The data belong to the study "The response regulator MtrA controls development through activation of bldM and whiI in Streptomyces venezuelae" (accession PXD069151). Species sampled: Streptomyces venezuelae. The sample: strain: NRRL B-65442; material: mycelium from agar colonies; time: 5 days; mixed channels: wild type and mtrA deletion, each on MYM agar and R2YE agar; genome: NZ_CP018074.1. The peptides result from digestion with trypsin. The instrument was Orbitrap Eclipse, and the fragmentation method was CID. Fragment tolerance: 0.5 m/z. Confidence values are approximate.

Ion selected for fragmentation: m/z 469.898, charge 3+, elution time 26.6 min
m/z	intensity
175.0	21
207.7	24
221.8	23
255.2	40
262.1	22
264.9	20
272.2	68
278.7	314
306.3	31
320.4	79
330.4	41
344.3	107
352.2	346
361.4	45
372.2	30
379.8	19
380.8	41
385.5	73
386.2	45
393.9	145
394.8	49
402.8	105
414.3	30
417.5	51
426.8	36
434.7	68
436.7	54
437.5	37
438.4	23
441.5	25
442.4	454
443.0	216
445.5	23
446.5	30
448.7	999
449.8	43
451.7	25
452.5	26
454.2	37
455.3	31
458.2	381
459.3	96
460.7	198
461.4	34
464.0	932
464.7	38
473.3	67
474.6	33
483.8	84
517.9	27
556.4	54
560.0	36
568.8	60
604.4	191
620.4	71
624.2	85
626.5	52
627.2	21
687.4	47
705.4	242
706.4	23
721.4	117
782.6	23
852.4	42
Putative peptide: [+304.2071]-HNM[+15.9949]TMSNPR (prob. 60%); else [+304.2071]-HNMTM[+15.9949]SNPR (prob. 35%)
The fragments leave the site open.
From protein: Pup--protein ligase (pafA, A0A5P2AYB8) | Protein positions: 342-350 | Protein's organism: Streptomyces venezuelae | Observed mass: 1406.672 Da
Ions assigned for the leading candidate:
255.2 y2-17
272.2 y2
278.7 b2(2+)
344.3 y6-18(2+)
352.2 b3(2+)
393.9 b4-18(2+)
402.8 b4(2+)
426.8 y7(2+)
442.4 b1
464.0 prec-18(3+)
473.3 y4
483.8 y8(2+)
556.4 b2
568.8 b7(2+)
604.4 y5
705.4 y6
706.4 y6 iso1
852.4 y7